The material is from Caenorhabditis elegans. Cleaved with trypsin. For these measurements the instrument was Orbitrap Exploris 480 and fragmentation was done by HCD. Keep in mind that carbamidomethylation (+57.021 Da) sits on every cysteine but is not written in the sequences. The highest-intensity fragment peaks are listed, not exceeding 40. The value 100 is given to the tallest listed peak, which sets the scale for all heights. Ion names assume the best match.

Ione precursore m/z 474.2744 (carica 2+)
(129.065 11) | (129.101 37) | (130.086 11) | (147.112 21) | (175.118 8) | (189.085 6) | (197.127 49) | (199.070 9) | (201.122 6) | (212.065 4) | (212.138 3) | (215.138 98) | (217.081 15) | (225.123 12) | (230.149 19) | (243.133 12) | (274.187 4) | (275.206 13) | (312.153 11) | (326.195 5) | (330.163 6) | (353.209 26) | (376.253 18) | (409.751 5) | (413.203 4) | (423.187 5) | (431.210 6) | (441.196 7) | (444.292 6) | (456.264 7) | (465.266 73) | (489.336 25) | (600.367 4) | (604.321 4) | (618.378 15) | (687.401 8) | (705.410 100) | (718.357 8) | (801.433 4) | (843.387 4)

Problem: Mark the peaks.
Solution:
ion	m/z
y6	705.410
a2	215.138
precursor-H2O++	465.266
y1-H2O	129.101
y6++	353.209
y4	489.336
y1	147.112
int. TK	230.149
y3	376.253
int. SE	217.081
y5	618.378
y2	275.206
b2	243.133
b2-H2O	225.123
y1-NH3	130.086
b3-H2O	312.153
int. SE-H2O	199.070
y6-H2O	687.401
b4-H2O	441.196
int. SELT	431.210
b3	330.163
int. IS	201.122
int. SE-CO	189.085
y7++	409.751
y5-H2O	600.367
b7	801.433
int. TK-H2O	212.138

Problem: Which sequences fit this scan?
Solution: EISELTKK (prob. 0.98)